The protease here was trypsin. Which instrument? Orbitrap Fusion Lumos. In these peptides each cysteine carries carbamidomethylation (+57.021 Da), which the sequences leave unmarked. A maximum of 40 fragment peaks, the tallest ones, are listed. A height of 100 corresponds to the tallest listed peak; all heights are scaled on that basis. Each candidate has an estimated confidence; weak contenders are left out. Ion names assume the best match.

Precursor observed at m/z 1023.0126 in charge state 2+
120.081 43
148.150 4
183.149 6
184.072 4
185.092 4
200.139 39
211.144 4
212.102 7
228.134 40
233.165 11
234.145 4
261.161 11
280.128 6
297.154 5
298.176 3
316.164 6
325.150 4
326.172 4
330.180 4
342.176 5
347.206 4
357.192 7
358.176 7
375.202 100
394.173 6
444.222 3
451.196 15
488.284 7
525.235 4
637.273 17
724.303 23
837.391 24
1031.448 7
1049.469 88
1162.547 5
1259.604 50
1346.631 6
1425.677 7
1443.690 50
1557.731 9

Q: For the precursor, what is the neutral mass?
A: From (m/z − 1.00728) × 2 we get 2044.011 Da.

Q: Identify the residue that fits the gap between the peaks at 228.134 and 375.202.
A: The gap comes to 147.068. The residue that fits is phenylalanine (F), residue mass 147.068.

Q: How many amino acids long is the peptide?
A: Length: 18 residues.

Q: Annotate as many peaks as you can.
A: 120.08 [immonium F]; 183.15 [int(PL-CO)]; 185.09 [int(PS)]; 200.14 [a2]; 211.14 [int(PL)]; 212.10 [int(NP)]; 228.13 [b2]; 233.17 [int(LF-CO)]; 234.15 [y2]; 261.16 [int(LF)]; 298.18 [int(SPL)]; 326.17 [int(LPD)]; 347.21 [a3]; 357.19 [b3-H2O]; 358.18 [b3-NH3]; 375.20 [b3]; 394.17 [y3]; 444.22 [int(LSWG)]; 451.20 [y4]; 488.28 [b4]; 525.24 [y9^2]; 637.27 [y5]; 724.30 [y6]; 837.39 [y7]; 1031.45 [y9-H2O]; 1049.47 [y9]; 1162.55 [y10]; 1259.60 [y11]; 1346.63 [y12]; 1425.68 [y13-H2O]; 1443.69 [y13]; 1557.73 [y14]

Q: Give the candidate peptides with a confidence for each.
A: NLFINPSPLPDLSWGCSK
Probability: 0.99

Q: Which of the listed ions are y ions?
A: y2, y3, y4, y5, y6, y7, y9, y10, y11, y12, y13 and y14.

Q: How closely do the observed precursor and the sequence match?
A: Calc. m/z 1023.0117, error +0.9 ppm.